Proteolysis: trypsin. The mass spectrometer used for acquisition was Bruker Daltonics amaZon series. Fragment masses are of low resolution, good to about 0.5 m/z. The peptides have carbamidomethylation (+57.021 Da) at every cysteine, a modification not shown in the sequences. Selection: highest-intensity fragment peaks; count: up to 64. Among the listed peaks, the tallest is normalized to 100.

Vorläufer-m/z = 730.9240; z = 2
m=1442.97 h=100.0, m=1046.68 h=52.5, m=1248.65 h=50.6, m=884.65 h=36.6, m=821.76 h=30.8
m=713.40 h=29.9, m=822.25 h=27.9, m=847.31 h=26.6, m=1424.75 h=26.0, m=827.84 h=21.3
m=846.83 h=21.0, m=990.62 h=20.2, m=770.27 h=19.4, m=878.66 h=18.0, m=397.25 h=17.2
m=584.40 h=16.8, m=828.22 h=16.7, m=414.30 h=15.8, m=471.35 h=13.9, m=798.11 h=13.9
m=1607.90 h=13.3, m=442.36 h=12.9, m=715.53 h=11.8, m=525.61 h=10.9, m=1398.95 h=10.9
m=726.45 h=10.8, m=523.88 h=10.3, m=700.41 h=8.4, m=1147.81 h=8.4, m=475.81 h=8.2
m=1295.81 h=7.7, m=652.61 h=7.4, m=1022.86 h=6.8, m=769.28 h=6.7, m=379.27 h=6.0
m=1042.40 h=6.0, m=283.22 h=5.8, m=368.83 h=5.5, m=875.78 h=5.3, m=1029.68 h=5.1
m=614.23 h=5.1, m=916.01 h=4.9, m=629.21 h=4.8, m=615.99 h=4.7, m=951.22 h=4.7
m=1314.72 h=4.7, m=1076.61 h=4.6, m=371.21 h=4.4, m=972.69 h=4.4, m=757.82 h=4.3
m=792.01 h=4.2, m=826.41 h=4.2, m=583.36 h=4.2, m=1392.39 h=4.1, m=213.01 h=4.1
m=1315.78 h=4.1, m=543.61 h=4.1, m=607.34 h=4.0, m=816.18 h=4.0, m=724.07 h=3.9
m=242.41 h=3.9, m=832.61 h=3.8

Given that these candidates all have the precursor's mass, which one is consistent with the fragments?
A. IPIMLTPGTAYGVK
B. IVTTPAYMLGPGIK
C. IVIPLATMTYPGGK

Pick B, IVTTPAYMLGPGIK.

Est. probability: 99%
Fragment matches: 414.30 y4; 471.35 y5; 584.40 y6; 715.53 y7; 878.66 y8; 1046.68 y10; 523.88 y10(2+); 1147.81 y11; 1248.65 y12; 583.36 b6; 990.62 b9; 1314.72 b13; 615.99 y12-H2O(2+); 972.69 b9-H2O; 397.25 b4-H2O or y4-NH3; 1315.78 b13 isotope